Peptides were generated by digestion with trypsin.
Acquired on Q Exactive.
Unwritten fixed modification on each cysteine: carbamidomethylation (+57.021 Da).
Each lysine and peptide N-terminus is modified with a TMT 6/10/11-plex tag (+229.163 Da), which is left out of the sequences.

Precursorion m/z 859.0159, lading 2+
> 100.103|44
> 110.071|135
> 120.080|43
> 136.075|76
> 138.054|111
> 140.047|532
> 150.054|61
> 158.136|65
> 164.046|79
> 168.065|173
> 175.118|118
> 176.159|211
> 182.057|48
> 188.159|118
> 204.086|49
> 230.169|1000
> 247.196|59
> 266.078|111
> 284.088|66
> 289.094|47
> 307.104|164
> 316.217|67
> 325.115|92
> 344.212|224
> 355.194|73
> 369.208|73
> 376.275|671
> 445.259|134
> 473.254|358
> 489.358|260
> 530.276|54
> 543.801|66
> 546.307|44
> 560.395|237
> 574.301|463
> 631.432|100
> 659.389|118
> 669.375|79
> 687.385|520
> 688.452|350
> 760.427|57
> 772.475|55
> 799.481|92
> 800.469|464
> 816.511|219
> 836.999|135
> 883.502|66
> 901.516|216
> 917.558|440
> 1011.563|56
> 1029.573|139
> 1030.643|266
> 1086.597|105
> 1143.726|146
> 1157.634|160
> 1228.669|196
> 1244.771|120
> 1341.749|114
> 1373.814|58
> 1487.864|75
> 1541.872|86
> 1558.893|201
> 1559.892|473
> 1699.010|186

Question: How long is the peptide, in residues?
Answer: The peptide is 12 residues long.

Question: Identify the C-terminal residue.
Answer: K = lysine.

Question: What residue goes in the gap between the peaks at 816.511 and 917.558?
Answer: The interval measures 101.047 and matches threonine (T), residue mass 101.048.

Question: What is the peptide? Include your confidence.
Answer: NETLLTQGAALK (prob. 0.99)

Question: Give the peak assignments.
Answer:
intact tag 230.169
a1 316.217
b1 344.212
y1 376.275
a2 445.259
b2 473.254
y2 489.358
a3 546.307
y3 560.395
b3 574.301
y4 631.432
a4 659.389
b4-H2O 669.375
b4 687.385
y5 688.452
a5 772.475
y6-NH3 799.481
b5 800.469
y6 816.511
b6-H2O 883.502
b6 901.516
y7 917.558
b7-H2O 1011.563
b7 1029.573
y8 1030.643
b8 1086.597
y9 1143.726
b9 1157.634
b10 1228.669
y10 1244.771
b11 1341.749
y11 1373.814

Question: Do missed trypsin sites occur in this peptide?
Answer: Missed sites: 0.

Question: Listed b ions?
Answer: b1, b2, b3, b4, b5, b6, b7, b8, b9, b10 and b11.

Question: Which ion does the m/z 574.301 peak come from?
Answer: The ion observed at m/z 574.301 is b3. It represents the first 3 residues (NET), charge 1+.

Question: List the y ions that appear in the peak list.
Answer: y1, y2, y3, y4, y5, y6, y7, y8, y9, y10 and y11.